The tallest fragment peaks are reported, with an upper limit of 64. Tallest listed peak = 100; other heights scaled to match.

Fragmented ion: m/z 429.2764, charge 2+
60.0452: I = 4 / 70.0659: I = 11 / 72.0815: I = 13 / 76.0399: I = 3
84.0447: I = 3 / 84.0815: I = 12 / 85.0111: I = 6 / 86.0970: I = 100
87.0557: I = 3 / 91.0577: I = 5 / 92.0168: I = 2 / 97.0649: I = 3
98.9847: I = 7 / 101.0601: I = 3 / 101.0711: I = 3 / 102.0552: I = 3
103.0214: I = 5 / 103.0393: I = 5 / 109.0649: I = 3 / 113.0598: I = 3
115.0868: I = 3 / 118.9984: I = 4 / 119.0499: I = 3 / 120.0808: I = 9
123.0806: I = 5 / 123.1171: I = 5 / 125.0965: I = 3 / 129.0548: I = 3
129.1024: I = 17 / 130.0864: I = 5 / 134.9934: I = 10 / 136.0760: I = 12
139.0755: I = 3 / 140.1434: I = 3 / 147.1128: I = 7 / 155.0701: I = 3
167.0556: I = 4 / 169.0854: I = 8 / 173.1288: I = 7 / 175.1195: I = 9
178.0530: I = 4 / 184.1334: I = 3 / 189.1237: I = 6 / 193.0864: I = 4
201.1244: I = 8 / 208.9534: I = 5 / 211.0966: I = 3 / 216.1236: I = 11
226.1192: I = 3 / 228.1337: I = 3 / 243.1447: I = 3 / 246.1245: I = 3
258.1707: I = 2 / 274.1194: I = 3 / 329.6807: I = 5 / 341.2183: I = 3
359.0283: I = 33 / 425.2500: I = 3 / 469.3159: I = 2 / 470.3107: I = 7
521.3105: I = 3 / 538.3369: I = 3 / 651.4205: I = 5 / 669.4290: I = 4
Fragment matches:
- y1, 76.0399
- y2, 189.1237
- b2, 243.1447
- b4, 469.3159
- b6, 669.4290
- b2-NH3, 226.1192
- b6-H2O, 651.4205
- internal NIL, 341.2183
- Imm-S, 60.0452
- Imm-K-NH3, 84.0815
- Imm-L/I, 86.0970
- Imm-N, 87.0557
Leading candidate: KNILLSIG
Match confidence: toss-up, 40%
Could also be: something else [toss-up, 60%]
Measured neutral mass: 856.538 Da

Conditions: The study's record names Chlamydomonas reinhardtii and Saccharomyces cerevisiae. The sample: material: cell lysate; medium: full medium with 2% glucose; extract: GFP-Trap co-immunoprecipitation, on-bead tryptic digest. The peptides result from digestion with trypsin. Spectra were acquired on Q Exactive HF. Fragment m/z values are singly charged equivalents where a charge could be assigned, and as recorded otherwise.